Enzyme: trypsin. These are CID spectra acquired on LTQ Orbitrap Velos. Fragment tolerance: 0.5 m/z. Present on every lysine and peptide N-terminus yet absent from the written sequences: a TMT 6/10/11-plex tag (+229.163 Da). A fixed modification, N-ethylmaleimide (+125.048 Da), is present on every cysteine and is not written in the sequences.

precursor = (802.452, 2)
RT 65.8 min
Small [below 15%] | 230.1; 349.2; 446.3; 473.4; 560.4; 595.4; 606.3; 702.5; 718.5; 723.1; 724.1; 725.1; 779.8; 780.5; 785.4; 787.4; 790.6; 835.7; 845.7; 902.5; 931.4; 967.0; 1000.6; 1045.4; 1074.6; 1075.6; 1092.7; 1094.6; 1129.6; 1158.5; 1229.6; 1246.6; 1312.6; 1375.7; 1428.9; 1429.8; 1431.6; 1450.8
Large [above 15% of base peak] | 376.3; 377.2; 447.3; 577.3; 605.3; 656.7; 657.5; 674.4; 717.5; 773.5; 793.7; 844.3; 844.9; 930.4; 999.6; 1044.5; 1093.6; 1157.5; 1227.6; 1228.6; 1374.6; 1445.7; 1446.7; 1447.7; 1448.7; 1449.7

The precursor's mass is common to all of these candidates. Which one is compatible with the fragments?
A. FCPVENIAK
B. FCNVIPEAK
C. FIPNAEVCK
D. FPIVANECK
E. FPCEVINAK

A.

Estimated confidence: firm
What each peak is: 376.3 y1, 447.3 y2, 560.4 y3, 674.4 y4, 902.5 y6, 999.6 y7, 1227.6 y8, 377.2 b1, 605.3 b2, 702.5 b3, 930.4 b5, 1044.5 b6, 1157.5 b7, 785.4 y5-H2O, 349.2 a1, 577.3 a2, 1129.6 a7, 793.7 prec-H2O^2, 606.3 b2 13C, 931.4 b5 13C, 1000.6 y7 13C, 1045.4 b6 13C, 1158.5 b7 13C